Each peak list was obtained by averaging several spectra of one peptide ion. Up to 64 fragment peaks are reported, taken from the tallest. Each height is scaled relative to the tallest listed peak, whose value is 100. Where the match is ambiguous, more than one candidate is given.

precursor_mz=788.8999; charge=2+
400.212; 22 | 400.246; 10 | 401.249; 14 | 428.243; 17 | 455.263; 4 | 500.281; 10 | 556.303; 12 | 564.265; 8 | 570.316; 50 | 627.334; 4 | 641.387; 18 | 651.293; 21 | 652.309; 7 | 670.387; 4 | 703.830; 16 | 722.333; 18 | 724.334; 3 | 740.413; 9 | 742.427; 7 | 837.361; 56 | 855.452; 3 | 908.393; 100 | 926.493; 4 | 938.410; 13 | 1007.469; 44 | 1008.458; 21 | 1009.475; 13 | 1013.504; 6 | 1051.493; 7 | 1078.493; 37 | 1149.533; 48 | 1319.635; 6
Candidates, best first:
#1 AVSGIAAVADASSSQSR, firm
Modified residues: none; Molecular formula: C63H109N21O26; Theoretical neutral mass: 1575.7853 Da; Share of listed intensity explained: 80%; Bonds covered: 10 of 16; Residues the ladder does not order: A1-V2, G4-I5, S13-R17
Matched peaks: 564.265 [y5], 651.293 [y6], 722.333 [y7], 837.361 [y8], 908.393 [y9], 1007.469 [y10], 1078.493 [y11], 1149.533 [y12], 1319.635 [y14], 703.830 [y15++], 428.243 [b5], 570.316 [b7], 740.413 [b9], 855.452 [b10], 926.493 [b11], 1013.504 [b12], 400.246 [a5], 1008.458 [y10 iso1], 1009.475 [y10 iso2]

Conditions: The specimen is from Zea mays. Fragment ions were generated by CID.